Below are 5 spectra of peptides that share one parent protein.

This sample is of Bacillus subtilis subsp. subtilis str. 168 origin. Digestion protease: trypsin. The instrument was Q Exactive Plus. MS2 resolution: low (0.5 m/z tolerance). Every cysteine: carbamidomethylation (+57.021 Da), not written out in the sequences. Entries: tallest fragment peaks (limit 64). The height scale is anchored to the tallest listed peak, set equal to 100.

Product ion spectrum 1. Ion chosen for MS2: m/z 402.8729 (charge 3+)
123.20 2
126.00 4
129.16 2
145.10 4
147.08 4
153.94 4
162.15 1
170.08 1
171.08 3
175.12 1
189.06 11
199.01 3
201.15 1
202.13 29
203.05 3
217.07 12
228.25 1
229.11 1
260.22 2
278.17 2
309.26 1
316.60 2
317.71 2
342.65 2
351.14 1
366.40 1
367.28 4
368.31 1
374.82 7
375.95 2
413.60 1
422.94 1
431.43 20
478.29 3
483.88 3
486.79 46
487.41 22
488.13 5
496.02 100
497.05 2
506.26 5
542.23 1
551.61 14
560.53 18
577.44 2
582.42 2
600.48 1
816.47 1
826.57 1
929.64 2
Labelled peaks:
- y1-H2O+, 129.16
- y1+, 147.08
- a2+, 189.06
- b2-H2O+, 199.01
- b2+, 217.07
- y2+, 278.17
- y6++, 374.82
- y7++, 431.43
- y8-H2O++, 486.79
- y4-H2O+, 488.13
- y8++, 496.02
- y4+, 506.26
- y9-H2O++ or y9-NH3++, 551.61
- y9++, 560.53
Top hit: SEELNKDIMK (99%)

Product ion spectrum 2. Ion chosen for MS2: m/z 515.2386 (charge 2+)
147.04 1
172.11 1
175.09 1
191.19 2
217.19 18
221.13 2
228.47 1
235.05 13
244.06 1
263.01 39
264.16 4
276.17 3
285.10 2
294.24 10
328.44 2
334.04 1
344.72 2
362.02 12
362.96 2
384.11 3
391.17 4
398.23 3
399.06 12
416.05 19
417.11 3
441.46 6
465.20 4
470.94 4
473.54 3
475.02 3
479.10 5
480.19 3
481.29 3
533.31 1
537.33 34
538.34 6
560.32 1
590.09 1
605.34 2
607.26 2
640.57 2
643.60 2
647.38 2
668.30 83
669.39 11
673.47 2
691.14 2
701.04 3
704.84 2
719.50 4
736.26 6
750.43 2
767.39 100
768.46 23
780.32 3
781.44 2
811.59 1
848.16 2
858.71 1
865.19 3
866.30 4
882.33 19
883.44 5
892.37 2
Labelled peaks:
- a2+, 235.05
- b2+, 263.01
- y2-H2O+, 276.17
- y2+, 294.24
- b3+, 362.02
- b3+ iso1, 362.96
- a4+, 465.20
- y4+, 537.33
- y4+ iso1, 538.34
- y5+, 668.30
- y5+ iso1, 669.39
- b6+, 736.26
- y6-NH3+, 750.43
- y6+, 767.39
- y6+ iso1, 768.46
- b7-NH3+, 866.30
- y7+, 882.33
Top hit: FDVMNEFK (99%)

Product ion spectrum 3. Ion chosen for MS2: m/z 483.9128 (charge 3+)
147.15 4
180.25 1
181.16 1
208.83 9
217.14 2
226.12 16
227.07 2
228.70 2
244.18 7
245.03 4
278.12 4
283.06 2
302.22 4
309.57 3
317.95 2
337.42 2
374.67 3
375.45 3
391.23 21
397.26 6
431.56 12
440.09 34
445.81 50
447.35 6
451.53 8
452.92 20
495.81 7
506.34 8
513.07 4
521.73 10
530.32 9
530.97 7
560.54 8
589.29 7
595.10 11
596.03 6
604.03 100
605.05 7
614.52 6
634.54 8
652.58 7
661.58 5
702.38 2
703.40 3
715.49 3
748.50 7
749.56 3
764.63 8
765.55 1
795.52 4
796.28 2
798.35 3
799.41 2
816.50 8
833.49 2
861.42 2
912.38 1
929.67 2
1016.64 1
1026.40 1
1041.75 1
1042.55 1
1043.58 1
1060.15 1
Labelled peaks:
- y1+, 147.15
- b2-H2O+, 226.12
- b2+, 244.18
- y2+, 278.12
- y5++, 317.95
- y3+, 391.23
- y7++, 431.56
- y11+++, 445.81
- y8++, 495.81
- y4+, 506.34
- b9-H2O++ or b9-NH3++, 521.73
- b9++, 530.32
- y9++, 560.54
- b5+, 589.29
- y10-H2O++, 595.10
- y10++, 604.03
- y5+, 634.54
- b11++, 652.58
- b6+, 702.38
- y6+, 748.50
- y6+ iso1, 749.56
- b7+, 816.50
- y7+, 861.42
Top hit: DKSEELNKDIMK (99%)

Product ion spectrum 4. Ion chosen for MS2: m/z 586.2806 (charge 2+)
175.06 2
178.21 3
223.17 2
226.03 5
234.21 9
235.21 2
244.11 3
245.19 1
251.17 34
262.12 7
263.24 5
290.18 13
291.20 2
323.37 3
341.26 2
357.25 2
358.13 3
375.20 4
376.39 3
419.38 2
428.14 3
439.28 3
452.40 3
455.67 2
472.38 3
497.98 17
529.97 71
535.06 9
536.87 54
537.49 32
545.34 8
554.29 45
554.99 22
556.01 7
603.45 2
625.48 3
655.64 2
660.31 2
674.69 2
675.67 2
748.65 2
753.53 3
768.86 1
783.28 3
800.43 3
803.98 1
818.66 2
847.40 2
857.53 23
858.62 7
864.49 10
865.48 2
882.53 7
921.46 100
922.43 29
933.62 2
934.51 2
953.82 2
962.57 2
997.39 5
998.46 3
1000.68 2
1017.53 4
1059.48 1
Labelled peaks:
- y1+, 175.06
- a2+, 223.17
- b2-NH3+, 234.21
- b2+, 251.17
- y2+ or b3-H2O+, 290.18
- y9++, 529.97
- b6+, 625.48
- y5+, 660.31
- b7+, 753.53
- y7-NH3+, 847.40
- y7+ or b8-H2O+, 864.49
- b8+, 882.53
- y8+, 921.46
- y8+ iso1, 922.43
- b9+, 997.39
- b9+ iso1, 998.46
Top hit: IHGGM[Oxidation]IQEDR (99%)

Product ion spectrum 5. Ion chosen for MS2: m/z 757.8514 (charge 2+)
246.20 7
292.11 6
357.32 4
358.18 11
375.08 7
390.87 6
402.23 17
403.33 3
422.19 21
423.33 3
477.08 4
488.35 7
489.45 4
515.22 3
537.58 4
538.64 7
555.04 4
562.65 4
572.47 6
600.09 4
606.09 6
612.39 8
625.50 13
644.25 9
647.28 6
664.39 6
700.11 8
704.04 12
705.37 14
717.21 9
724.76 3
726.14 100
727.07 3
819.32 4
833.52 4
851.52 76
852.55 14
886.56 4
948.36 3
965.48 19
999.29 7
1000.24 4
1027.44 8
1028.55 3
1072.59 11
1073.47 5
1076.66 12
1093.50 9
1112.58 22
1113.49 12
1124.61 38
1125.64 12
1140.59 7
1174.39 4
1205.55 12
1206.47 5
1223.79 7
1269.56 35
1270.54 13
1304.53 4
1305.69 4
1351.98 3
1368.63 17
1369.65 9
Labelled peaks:
- y2+, 246.20
- y3-H2O+, 357.32
- y3-NH3+, 358.18
- b3+, 422.19
- b3+ iso1, 423.33
- y4+, 488.35
- y5+, 625.50
- b5-NH3+, 647.28
- b5+, 664.39
- y7-H2O+, 833.52
- y7+, 851.52
- y7+ iso1, 852.55
- y8+, 965.48
- b8+, 1027.44
- b8+ iso1, 1028.55
- y9-NH3+, 1076.66
- y9+, 1093.50
- b9+, 1140.59
- b10+, 1269.56
- b10+ iso1, 1270.54
- b11+, 1368.63
- b11+ iso1, 1369.65
Top hit: [Gln->pyro-Glu]-QYM[Oxidation]QNPEHIEVK (99%)

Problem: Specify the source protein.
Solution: ATP-dependent RNA helicase DbpA (dbpA, P42305).

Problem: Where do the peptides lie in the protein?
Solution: QYMQNPEHIEVK (195-206), IHGGMIQEDR (270-279), FDVMNEFK (280-287), DKSEELNKDIMK (394-405), SEELNKDIMK (396-405).

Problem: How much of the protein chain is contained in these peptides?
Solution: 9% coverage, from 42 of 479 residues.